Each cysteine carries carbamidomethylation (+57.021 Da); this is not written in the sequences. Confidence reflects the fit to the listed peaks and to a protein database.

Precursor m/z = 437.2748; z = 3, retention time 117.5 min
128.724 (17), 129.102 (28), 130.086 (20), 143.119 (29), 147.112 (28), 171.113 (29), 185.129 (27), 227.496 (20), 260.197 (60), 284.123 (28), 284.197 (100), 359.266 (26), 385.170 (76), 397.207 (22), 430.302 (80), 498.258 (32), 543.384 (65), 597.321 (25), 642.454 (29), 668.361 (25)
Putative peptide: TPDAIVAVLAVLK (0.99)
Modified residues: none
Elemental formula: C61H108N14O17
Bond coverage: 9 of 12
Protein: Non-ribosomal peptide synthetase/polyketide synthase (MXAN_3779, Q1D5W2)
Taxon: Myxococcus xanthus
Precursor neutral mass: 1308.803 Da
Stretches of unproven order: T1-A4
Peak annotations: y(1)-H2O = 129.102, y(1)-NH3 = 130.086, y(1) = 147.112, a(2) = 171.113, internal AI = 185.129, y(2) = 260.197, internal PDA = 284.123, internal AIV = 284.197, y(3) = 359.266, b(4) = 385.170, internal PDAI = 397.207, y(4) = 430.302, b(5) = 498.258, y(5) = 543.384, b(6) = 597.321, y(6) = 642.454, b(7) = 668.361

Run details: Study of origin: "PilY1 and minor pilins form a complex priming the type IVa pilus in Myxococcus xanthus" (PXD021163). Sample origin: Myxococcus xanthus DK 1622. The sample: strain: DK1622 derivative. Proteolytic enzyme: trypsin. The measurements were made on Q Exactive.